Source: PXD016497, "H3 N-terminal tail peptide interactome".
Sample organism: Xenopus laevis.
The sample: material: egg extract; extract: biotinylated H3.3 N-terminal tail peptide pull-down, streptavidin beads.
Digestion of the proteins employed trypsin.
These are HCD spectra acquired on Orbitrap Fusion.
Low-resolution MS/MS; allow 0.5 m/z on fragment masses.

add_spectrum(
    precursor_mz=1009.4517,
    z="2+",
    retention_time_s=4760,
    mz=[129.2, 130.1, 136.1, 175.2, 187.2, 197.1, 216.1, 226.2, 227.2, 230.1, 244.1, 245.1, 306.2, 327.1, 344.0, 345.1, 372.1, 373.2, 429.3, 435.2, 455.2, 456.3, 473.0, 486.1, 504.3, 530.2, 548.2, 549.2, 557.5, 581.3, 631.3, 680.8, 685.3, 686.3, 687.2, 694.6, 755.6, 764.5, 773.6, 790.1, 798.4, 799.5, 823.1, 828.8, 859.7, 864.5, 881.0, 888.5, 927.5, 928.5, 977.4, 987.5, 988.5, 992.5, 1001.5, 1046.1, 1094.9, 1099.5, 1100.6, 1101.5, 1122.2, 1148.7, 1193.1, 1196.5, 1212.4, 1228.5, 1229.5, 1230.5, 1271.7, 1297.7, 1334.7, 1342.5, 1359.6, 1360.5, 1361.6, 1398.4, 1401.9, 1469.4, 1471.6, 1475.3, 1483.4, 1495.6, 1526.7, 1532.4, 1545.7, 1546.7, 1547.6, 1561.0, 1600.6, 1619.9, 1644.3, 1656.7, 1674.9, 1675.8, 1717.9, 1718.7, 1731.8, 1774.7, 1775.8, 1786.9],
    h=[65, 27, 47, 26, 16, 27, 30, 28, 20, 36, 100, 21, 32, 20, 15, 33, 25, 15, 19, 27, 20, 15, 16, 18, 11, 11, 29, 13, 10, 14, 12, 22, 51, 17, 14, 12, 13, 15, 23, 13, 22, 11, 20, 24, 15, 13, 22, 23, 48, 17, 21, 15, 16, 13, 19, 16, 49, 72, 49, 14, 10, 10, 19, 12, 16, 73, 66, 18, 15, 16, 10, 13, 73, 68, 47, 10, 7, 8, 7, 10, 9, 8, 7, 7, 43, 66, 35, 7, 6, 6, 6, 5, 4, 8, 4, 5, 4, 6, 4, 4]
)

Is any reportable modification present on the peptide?
Modifications to report: none.

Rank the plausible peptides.
GWTQWMEGDELHLEMR (99%)

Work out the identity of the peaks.
b2 244.1 | y10 1228.5 | y11 1359.6 | y9 1099.5 | y11 iso1 1360.5 | y10 iso1 1229.5 | y5 685.3 | y9 iso1 1100.6 | y7 927.5 | y12 1545.7 | b3 345.1 | y2 306.2 | a2 216.1 | y4 548.2 | b2-H2O 226.2 | y3 435.2 | y1 175.2 | y12++ 773.6 | y11++ 680.8 | y6 798.4 | b4-H2O 455.2 | b3-H2O 327.1 | y5 iso1 686.3 | y7 iso1 928.5 | y11-NH3 1342.5 | y4 iso1 549.2 | a5 631.3 | y6 iso1 799.5 | y4-H2O 530.2 | y14 1774.7 | y13-NH3 1656.7 | y14 iso1 1775.8

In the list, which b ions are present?
b2 and b3.

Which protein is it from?
Cytosolic fatty-acid binding proteins domain-containing protein (XELAEV_18027898mg, A0A974CYF3), residues 136 to 151; it is shared, with other genes numbering 1.

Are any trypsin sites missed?
No.

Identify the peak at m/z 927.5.
The ion observed at m/z 927.5 is y7. It represents the last 7 residues (ELHLEMR), charge 1+.